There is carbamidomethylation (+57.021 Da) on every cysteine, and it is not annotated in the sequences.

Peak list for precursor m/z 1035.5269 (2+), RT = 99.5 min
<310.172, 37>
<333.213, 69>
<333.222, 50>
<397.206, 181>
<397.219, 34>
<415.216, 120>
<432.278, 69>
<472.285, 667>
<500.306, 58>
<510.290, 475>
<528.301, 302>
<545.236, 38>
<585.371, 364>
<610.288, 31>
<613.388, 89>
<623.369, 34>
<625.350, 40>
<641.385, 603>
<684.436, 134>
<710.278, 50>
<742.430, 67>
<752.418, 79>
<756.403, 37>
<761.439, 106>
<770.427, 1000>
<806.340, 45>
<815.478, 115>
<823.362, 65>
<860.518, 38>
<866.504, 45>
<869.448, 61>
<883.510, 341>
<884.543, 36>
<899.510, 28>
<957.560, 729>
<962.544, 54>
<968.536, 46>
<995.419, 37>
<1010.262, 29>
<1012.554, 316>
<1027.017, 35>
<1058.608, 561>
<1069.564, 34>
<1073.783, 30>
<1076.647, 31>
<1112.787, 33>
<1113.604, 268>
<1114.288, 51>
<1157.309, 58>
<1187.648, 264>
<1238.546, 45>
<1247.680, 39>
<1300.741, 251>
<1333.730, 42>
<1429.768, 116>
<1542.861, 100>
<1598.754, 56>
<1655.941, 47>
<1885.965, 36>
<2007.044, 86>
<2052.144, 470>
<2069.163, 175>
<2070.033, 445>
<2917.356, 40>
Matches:
- NAFTEM[Oxidation]LGDLFMVIPSIR, probability 0.99
PTMs: oxidation on M6
Formula: C93H148N22O27S2
Precursor mass error: +3.2 ppm
Explained intensity: 28%
Bond coverage: 9 of 17
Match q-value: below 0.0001
Order not fixed by the main ion series: N1-F3, T4-M6, G8-D9, P15-R18
Peak annotations:
<310.172, 37> unassigned
<333.213, 69> unassigned
<333.222, 50> unassigned
<397.206, 181> unassigned
<397.219, 34> unassigned
<415.216, 120> unassigned
<432.278, 69> unassigned
<472.285, 667> y4
<500.306, 58> unassigned
<510.290, 475> unassigned
<528.301, 302> unassigned
<545.236, 38> b5-H2O
<585.371, 364> y5
<610.288, 31> unassigned
<613.388, 89> unassigned
<623.369, 34> unassigned
<625.350, 40> unassigned
<641.385, 603> unassigned
<684.436, 134> y6
<710.278, 50> b6
<742.430, 67> unassigned
<752.418, 79> unassigned
<756.403, 37> unassigned
<761.439, 106> unassigned
<770.427, 1000> unassigned
<806.340, 45> b7-NH3
<815.478, 115> y7
<823.362, 65> b7
<860.518, 38> unassigned
<866.504, 45> unassigned
<869.448, 61> y15^2
<883.510, 341> unassigned
<884.543, 36> unassigned
<899.510, 28> unassigned
<957.560, 729> unassigned
<962.544, 54> y8
<968.536, 46> unassigned
<995.419, 37> b9
<1010.262, 29> unassigned
<1012.554, 316> unassigned
<1027.017, 35> precursor-NH3^2
<1058.608, 561> y9-NH3
<1069.564, 34> unassigned
<1073.783, 30> unassigned
<1076.647, 31> unassigned
<1112.787, 33> unassigned
<1113.604, 268> unassigned
<1114.288, 51> unassigned
<1157.309, 58> unassigned
<1187.648, 264> unassigned
<1238.546, 45> b11-NH3
<1247.680, 39> y11
<1300.741, 251> unassigned
<1333.730, 42> unassigned
<1429.768, 116> unassigned
<1542.861, 100> unassigned
<1598.754, 56> b14
<1655.941, 47> unassigned
<1885.965, 36> unassigned
<2007.044, 86> unassigned
<2052.144, 470> unassigned
<2069.163, 175> unassigned
<2070.033, 445> precursor
<2917.356, 40> unassigned

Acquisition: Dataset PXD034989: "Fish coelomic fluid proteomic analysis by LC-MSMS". Peptides were generated by digestion with trypsin. MS instrument: timsTOF Pro.